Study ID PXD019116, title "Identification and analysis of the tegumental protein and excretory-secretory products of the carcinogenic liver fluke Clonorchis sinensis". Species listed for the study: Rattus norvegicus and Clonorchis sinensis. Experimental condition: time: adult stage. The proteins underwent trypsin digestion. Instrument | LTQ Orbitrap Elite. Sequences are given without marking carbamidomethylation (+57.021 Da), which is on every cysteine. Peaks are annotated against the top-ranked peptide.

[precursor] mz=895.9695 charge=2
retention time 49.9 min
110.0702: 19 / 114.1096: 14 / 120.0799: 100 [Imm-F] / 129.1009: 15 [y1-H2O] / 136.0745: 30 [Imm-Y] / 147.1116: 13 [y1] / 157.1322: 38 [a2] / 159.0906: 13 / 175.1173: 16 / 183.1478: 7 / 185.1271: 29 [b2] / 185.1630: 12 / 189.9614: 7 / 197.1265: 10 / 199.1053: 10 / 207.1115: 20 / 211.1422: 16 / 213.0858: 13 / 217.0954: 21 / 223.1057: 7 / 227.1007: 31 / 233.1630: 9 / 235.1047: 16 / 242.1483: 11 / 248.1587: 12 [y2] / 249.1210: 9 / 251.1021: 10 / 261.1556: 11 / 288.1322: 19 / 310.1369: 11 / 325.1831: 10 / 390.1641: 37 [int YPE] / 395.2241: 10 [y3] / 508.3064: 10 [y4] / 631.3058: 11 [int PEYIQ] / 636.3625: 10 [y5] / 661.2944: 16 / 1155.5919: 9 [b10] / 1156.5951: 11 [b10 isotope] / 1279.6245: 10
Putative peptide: ALFSAYPEYIQLFTK
Confidence: likely, 80%
Also possible: none
Precursor neutral mass: 1789.924 Da